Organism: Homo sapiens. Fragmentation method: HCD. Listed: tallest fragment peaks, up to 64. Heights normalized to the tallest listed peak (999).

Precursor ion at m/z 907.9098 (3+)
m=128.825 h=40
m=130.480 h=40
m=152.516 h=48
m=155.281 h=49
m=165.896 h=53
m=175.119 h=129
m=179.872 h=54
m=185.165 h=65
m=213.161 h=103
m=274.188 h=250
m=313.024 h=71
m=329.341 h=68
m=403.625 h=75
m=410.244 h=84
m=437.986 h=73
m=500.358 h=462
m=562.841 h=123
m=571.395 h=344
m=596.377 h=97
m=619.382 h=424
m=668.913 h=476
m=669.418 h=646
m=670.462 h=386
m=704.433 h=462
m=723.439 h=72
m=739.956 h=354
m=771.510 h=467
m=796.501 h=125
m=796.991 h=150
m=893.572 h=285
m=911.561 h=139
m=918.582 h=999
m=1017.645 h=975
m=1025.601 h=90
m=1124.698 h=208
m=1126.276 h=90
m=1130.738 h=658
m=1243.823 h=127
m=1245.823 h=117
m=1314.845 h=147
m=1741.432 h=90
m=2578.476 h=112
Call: VLGGTLTVAVGGVLVAALLVFTVALLVR (very strong)
Formula: C129H225N31O32
Monoisotopic mass: 2720.6932 Da
Backbone bonds with an ion: 14 of 27
Organism: Homo sapiens
Precursor neutral mass: 2720.708 Da
Peak assignments:
y1+ 175.119
a2+ 185.165
b2+ 213.161
y2+ 274.188
b5-H2O+ 410.244
y4+ 500.358
y5+ 571.395
y6+ 670.462
b8-H2O+ 723.439
y7+ 771.510
b10+ 911.561
y8+ 918.582
y9+ 1017.645
b12+ 1025.601
y10+ 1130.738
y11+ 1243.823
y12+ 1314.845